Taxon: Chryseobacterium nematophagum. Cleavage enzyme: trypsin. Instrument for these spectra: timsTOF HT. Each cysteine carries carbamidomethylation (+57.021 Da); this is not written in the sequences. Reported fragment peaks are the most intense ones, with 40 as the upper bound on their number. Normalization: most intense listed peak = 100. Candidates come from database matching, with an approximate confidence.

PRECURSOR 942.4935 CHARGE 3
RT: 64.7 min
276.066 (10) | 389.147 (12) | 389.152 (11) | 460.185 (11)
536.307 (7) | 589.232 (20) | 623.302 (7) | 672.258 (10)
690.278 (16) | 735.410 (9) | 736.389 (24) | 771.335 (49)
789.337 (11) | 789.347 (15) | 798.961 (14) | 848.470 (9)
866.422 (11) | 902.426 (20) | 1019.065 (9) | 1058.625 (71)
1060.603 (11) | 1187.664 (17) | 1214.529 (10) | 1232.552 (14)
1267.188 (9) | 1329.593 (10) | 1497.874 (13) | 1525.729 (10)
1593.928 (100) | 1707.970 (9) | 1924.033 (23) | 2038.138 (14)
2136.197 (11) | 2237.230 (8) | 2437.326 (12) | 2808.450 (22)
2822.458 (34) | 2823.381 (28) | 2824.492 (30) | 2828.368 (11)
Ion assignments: y14 at 1593.928, y9 at 1058.625, b7-H2O at 771.335, y17 at 1924.033, b8 at 902.426, b5 at 589.232, y10 at 1187.664, b6 at 690.278, b7 at 789.347, b11 at 1232.552, b3 at 389.147, y22 at 2437.326, b4 at 460.185, y19 at 2136.197, b2 at 276.066, b6-H2O at 672.258, b11-H2O at 1214.529, b14 at 1525.729, b12 at 1329.593, y15 at 1707.970, y23-NH3 2+ at 1267.188, y6 at 735.410, y18 2+ at 1019.065, y20 at 2237.230, int PPVIE at 536.307
Best candidate: DCLAETVITN[+0.9840]NPPVIEPLINYTIPK (0.60) or DCLAETVITNN[+0.9840]PPVIEPLINYTIPK (0.35)
The fragments leave the site open.
Taxon: Chryseobacterium nematophagum